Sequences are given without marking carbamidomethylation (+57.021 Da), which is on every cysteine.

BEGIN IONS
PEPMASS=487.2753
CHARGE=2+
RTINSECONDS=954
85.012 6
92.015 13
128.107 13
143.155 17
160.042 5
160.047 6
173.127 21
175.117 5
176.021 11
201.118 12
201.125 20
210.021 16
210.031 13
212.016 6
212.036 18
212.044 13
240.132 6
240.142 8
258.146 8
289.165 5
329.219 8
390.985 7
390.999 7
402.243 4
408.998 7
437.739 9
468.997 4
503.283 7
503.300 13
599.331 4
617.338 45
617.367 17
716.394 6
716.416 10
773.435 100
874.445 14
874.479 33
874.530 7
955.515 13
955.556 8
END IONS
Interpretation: VTGVNTINR
Posterior probability: 99%
Other contenders: none
PTMs: none
Error: +0.8 ppm
Share of listed intensity explained: 52%
Bonds covered: 8 of 8
Protein match: Large ribosomal subunit protein uL23 (rplW, A0A2U8NMS3)
Protein positions: 61-69
Species: Streptomyces globisporus
Order taken from the database: none
Labelled peaks:
- y7, 773.435
- y5, 617.338
- y8, 874.479
- a2, 173.127
- b2, 201.125
- y4, 503.300
- y8(2+), 437.739
- b3, 258.146
- y6, 716.394
- b3-H2O, 240.132
- y1, 175.117
- y2, 289.165
- y3, 402.243
- y5-H2O, 599.331

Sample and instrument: The biological source of the sample is Streptomyces globisporus. The sample: strain: M1 (rhizosphere isolate); material: mycelium (intracellular proteins); time: 3 days; extract: tryptic/Lys-C peptides of TCA-precipitated protein. Proteins were cut into peptides with trypsin. Acquired on TripleTOF 5600.